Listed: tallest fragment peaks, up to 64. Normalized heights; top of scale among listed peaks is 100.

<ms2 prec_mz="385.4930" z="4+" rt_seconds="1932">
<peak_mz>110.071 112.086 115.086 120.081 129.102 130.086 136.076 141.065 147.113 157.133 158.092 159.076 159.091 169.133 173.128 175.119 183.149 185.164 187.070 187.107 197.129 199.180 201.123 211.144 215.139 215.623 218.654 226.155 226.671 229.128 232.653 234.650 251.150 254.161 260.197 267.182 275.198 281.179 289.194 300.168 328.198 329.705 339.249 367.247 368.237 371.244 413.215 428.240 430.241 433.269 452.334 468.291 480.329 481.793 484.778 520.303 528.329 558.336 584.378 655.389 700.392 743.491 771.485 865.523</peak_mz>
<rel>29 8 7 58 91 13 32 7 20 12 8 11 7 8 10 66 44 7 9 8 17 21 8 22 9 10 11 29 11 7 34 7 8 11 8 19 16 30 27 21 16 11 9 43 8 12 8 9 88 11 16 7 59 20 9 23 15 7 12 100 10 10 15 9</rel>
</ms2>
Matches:
1. LPRIPPPLPKPASR: near certain
Formula: C72H123N21O16
Share of listed intensity explained: 50%
Explained peaks: 175.119: y1, 430.241: y4, 215.623: y4^2, 558.336: y5, 655.389: y6, 328.198: y6^2, 865.523: y8, 433.269: y8^2, 481.793: y9^2, 211.144: b2, 367.247: b3, 480.329: b4, 289.194: b5^2, 771.485: b7, 158.092: y1-17, 413.215: y4-17, 183.149: a2, 339.249: a3, 452.334: a4, 743.491: a7, 141.065: int. AS-18, 159.076: int. AS, 226.155: int. PK, 254.161: int. PR, 112.086: imm. R-17

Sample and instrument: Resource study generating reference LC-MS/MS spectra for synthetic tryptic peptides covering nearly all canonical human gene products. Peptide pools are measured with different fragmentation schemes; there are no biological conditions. Conditions of this sample: run type: standard. Spectra were acquired by HCD fragmentation. The sample consists of synthetic peptides.